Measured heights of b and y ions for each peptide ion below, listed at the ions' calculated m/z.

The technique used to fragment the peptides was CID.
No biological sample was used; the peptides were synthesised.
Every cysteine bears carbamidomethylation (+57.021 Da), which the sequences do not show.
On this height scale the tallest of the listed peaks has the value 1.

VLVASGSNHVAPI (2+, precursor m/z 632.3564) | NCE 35
m_z=213.160 i=0.03 id=b2
m_z=229.155 i=0.46 id=y2
m_z=300.192 i=0.03 id=y3
m_z=312.228 i=0.03 id=b3
m_z=383.265 i=0.02 id=b4
m_z=470.297 i=0.02 id=b5
m_z=518.283 i=0.04 id=b11 2+
m_z=526.280 i=0.06 id=y11 2+
m_z=527.319 i=0.01 id=b6
m_z=566.809 i=0.05 id=b12 2+
m_z=614.351 i=0.03 id=b7
m_z=737.394 i=0.02 id=y7
m_z=794.416 i=0.08 id=y8
m_z=865.453 i=0.02 id=b9
m_z=881.448 i=0.09 id=y9
m_z=952.485 i=0.09 id=y10
m_z=964.521 i=0.08 id=b10
m_z=1035.558 i=1.00 id=b11
m_z=1051.553 i=0.06 id=y11

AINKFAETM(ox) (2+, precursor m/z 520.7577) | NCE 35
m_z=166.053 i=0.29 id=y1
m_z=185.128 i=0.22 id=b2
m_z=214.137 i=0.03 id=b4 2+
m_z=267.101 i=0.67 id=y2
m_z=299.171 i=0.11 id=b3
m_z=323.190 i=0.01 id=b6 2+
m_z=396.144 i=0.47 id=y3
m_z=427.266 i=0.20 id=b4
m_z=428.697 i=0.11 id=y7 2+
m_z=438.235 i=0.09 id=b8 2+
m_z=467.181 i=0.19 id=y4
m_z=485.239 i=0.05 id=y8 2+
m_z=574.335 i=0.17 id=b5
m_z=614.249 i=0.36 id=y5
m_z=645.372 i=0.90 id=b6
m_z=742.344 i=0.14 id=y6
m_z=774.414 i=0.98 id=b7
m_z=856.387 i=1.00 id=y7
m_z=875.462 i=0.57 id=b8

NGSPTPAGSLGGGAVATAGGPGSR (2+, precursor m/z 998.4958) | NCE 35
m_z=416.225 i=0.10 id=y4
m_z=457.204 i=0.03 id=b5
m_z=473.247 i=0.08 id=y5
m_z=530.268 i=0.23 id=y6
m_z=601.305 i=0.19 id=y7
m_z=625.294 i=0.04 id=b7
m_z=657.842 i=0.01 id=y16 2+
m_z=682.315 i=0.02 id=b8
m_z=702.353 i=0.33 id=y8
m_z=769.348 i=0.02 id=b9
m_z=770.397 i=0.43 id=y19 2+
m_z=773.390 i=0.50 id=y9
m_z=820.921 i=0.02 id=y20 2+
m_z=869.448 i=1.00 id=y21 2+
m_z=872.458 i=0.19 id=y10
m_z=882.432 i=0.05 id=b10
m_z=912.964 i=0.24 id=y22 2+
m_z=939.453 i=0.04 id=b11
m_z=941.474 i=0.17 id=y23 2+
m_z=943.496 i=0.09 id=y11
m_z=1053.496 i=0.02 id=b13
m_z=1057.538 i=0.19 id=y13
m_z=1114.560 i=0.42 id=y14
m_z=1124.533 i=0.05 id=b14
m_z=1223.601 i=0.12 id=b15
m_z=1227.644 i=0.17 id=y15
m_z=1294.639 i=0.08 id=b16
m_z=1314.676 i=0.07 id=y16
m_z=1371.698 i=0.23 id=y17
m_z=1395.686 i=0.06 id=b17
m_z=1442.735 i=0.02 id=y18
m_z=1466.723 i=0.09 id=b18
m_z=1523.745 i=0.02 id=b19
m_z=1539.787 i=0.43 id=y19
m_z=1580.766 i=0.02 id=b20
m_z=1640.835 i=0.03 id=y20
m_z=1737.888 i=0.05 id=y21
m_z=1821.873 i=0.03 id=b23

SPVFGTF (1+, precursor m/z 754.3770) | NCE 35
m_z=267.134 i=0.07 id=y2
m_z=284.160 i=0.29 id=b3
m_z=324.155 i=0.02 id=y3
m_z=431.229 i=0.47 id=b4
m_z=471.224 i=0.44 id=y4
m_z=488.250 i=0.28 id=b5
m_z=570.292 i=0.08 id=y5
m_z=589.298 i=1.00 id=b6
m_z=667.345 i=0.04 id=y6

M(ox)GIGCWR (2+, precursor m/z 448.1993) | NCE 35
m_z=175.119 i=0.06 id=y1
m_z=205.064 i=0.13 id=b2
m_z=318.148 i=0.51 id=b3
m_z=346.171 i=0.03 id=y5 2+
m_z=361.198 i=0.07 id=y2
m_z=375.170 i=0.04 id=b4
m_z=521.229 i=0.09 id=y3
m_z=535.200 i=0.03 id=b5
m_z=578.250 i=1.00 id=y4
m_z=691.334 i=0.11 id=y5
m_z=721.280 i=0.02 id=b6
m_z=748.356 i=0.06 id=y6

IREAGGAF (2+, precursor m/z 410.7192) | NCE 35
m_z=166.086 i=0.54 id=y1
m_z=237.123 i=0.09 id=y2
m_z=270.192 i=0.04 id=b2
m_z=294.145 i=0.02 id=y3
m_z=328.180 i=0.10 id=b7 2+
m_z=351.166 i=0.06 id=y4
m_z=399.235 i=0.03 id=b3
m_z=470.272 i=0.09 id=b4
m_z=527.294 i=0.06 id=b5
m_z=551.246 i=0.03 id=y6
m_z=584.315 i=0.13 id=b6
m_z=655.352 i=1.00 id=b7

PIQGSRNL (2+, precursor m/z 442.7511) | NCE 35
m_z=211.144 i=0.26 id=b2
m_z=337.683 i=0.05 id=y6 2+
m_z=339.203 i=0.24 id=b3
m_z=377.204 i=0.12 id=b7 2+
m_z=394.225 i=0.05 id=y7 2+
m_z=396.224 i=0.02 id=b4
m_z=402.246 i=0.02 id=y3
m_z=489.278 i=0.05 id=y4
m_z=546.299 i=0.47 id=y5
m_z=639.357 i=0.02 id=b6
m_z=674.358 i=1.00 id=y6
m_z=753.400 i=0.02 id=b7
m_z=787.442 i=0.05 id=y7